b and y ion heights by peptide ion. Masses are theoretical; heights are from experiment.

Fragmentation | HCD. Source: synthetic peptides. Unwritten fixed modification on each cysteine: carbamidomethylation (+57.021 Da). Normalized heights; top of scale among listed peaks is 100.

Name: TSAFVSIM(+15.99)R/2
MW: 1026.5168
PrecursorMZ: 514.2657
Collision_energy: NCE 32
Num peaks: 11
175.119 52 y1
189.087 41 b2
260.124 29 b3
322.154 7 y2
407.193 9 b4
435.238 14 y3
522.270 100 y4
621.339 99 y5
768.407 61 y6
839.444 52 y7
926.476 13 y8

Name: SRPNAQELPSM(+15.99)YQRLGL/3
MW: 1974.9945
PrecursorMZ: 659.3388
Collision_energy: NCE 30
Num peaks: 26
132.102 5 y1
189.123 6 y2
244.140 10 b2
263.640 6 b5++
302.207 2 y3
327.670 15 b6++
392.191 36 b7++
448.737 13 y7++
455.236 6 b4
458.309 10 y4
492.253 2 y8++
497.259 3 b9++
526.273 12 b5
540.779 75 y9++
586.367 11 y5
597.321 6 y10++
654.332 21 b6
749.430 20 y6
783.374 100 b7
837.904 5 b14++
894.446 3 b15++
896.466 62 y7
922.957 3 b16++
983.498 15 y8
1080.551 57 y9
1193.635 2 y10

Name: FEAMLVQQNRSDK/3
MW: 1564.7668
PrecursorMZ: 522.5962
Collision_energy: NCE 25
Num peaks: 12
147.113 2 y1
277.118 20 b2
348.155 5 b3
438.220 2 y7++
487.754 6 y8++
544.296 12 y9++
609.817 16 y10++
645.335 100 y11++
709.856 23 y12++
747.374 2 y6
875.433 2 y7
974.501 1 y8

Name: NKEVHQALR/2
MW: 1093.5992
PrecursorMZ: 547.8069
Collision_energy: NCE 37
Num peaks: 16
175.119 30 y1
243.145 16 b2
288.203 5 y2
312.682 12 y5++
359.240 15 y3
362.217 5 y6++
372.188 22 b3
426.738 3 y7++
471.256 5 b4
487.299 31 y4
490.785 16 y8++
608.315 5 b5
624.358 85 y5
723.426 92 y6
852.469 100 y7
980.564 3 y8

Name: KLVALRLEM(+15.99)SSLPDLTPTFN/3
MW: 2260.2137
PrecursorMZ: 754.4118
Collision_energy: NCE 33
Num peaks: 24
133.061 16 y1
242.186 8 b2
280.129 36 y2
341.255 6 b3
381.177 7 y3
412.292 3 b4
478.230 100 y4
525.376 2 b5
535.823 2 b9++
622.855 27 b11++
679.397 44 b12++
681.477 3 b6
727.924 3 b13++
785.437 41 b14++
794.561 1 b7
841.979 17 b15++
892.503 17 b16++
904.441 2 y8
923.604 5 b8
1017.525 2 y9
1070.639 2 b9
1157.671 1 b10
1244.703 3 b11
1357.787 10 b12

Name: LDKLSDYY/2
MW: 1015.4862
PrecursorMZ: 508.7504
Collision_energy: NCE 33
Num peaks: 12
182.081 100 y1
229.118 8 b2
336.682 3 b6++
345.145 13 y2
357.213 12 b3
470.297 14 b4
557.329 9 b5
660.288 1 y5
672.356 26 b6
788.383 10 y6
835.420 11 b7
903.409 14 y7

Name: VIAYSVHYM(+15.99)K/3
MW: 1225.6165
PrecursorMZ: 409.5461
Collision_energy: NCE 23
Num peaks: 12
147.113 2 y1
213.160 13 b2
294.148 2 y2
390.689 7 y6++
457.212 5 y3
472.221 16 y7++
507.739 100 y8++
564.281 24 y9++
594.270 7 y4
693.339 4 y5
780.371 19 y6
943.434 4 y7

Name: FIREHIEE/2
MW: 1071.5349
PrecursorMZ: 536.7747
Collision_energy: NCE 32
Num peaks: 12
148.060 4 y1
277.103 5 y2
342.185 32 b5++
390.187 1 y3
398.727 15 b6++
417.261 3 b3
463.241 26 y7++
546.303 4 b4
683.362 100 b5
796.446 21 b6
812.390 9 y6
925.474 5 y7

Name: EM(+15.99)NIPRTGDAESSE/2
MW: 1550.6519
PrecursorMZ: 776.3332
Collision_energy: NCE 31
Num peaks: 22
148.060 26 y1
235.092 36 y2
277.085 19 b2
322.124 13 y3
391.128 23 b3
451.167 2 y4
504.212 10 b4
515.735 1 b9++
551.253 4 b10++
615.775 3 b11++
659.291 3 b12++
757.366 3 b6
858.414 1 b7
915.435 1 b8
951.401 3 y9
1030.462 17 b9
1048.454 100 y10
1101.499 7 b10
1161.538 5 y11
1230.542 18 b11
1275.581 12 y12
1317.574 8 b12